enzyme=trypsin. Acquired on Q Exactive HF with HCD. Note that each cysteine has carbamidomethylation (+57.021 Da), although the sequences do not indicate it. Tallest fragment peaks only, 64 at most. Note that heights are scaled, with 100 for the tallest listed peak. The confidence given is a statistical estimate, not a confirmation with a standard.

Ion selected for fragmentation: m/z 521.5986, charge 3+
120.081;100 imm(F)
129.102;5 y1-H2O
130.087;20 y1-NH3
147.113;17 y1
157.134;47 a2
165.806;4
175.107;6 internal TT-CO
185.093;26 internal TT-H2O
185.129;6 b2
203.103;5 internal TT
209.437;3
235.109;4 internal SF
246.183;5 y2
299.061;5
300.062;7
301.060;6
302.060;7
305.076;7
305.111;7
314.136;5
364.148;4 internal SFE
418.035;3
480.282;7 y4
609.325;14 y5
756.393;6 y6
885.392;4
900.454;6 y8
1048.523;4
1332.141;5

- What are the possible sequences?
  AITTEFGSFESFVK (99%)

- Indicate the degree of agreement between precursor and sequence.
  The theoretical m/z is 521.5961, which gives an error of +4.8 ppm.

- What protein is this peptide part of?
  Superoxide dismutase (SMACR_05700, A0A8S8ZSY2), residues 131 to 144.

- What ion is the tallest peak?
  Identity of m/z 120.081: imm(F) - the immonium ion of phenylalanine.